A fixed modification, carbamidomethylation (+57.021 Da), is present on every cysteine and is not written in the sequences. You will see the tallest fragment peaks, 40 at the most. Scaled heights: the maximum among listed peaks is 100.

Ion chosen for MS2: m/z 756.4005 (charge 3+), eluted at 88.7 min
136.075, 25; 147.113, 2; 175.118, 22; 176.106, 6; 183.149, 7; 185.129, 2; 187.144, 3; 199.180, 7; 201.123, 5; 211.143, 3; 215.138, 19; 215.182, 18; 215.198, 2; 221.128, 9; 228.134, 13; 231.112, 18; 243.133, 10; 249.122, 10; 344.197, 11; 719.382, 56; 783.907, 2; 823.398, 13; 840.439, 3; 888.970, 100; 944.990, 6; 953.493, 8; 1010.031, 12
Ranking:
1) FTLEPLEPGFGYTLGNSLRR | highly likely
PTMs: none
Calculated mass: 2266.1746 Da
Precursor error: +2.2 ppm
Backbone bonds with an ion: 7 of 19
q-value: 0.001
Measured neutral mass: 2266.180 Da
Order taken from the database: F1-T2, P8-R19
Fragment ions:
y_16^2+: 888.970
y_13^2+: 719.382
immonium Y: 136.075
y_1: 175.118
TL internal: 215.138
b_2-H2O: 231.112
y_18^2+: 1010.031
b_3-H2O: 344.197
b_2: 249.122
LE internal: 243.133
a_2: 221.128
y_17^2+: 953.493
PL-CO internal: 183.149
SL internal: 201.123
TL-CO internal: 187.144
PL internal: 211.143
y_15^2+: 840.439
y_14^2+: 783.907

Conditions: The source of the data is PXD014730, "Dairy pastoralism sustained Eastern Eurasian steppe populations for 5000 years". Conditions of this sample: organism: Homo sapiens (ancient); material: dental calculus; extract: demineralized, SP3 protein extraction. Digestion enzyme: trypsin. Instrument | Q Exactive.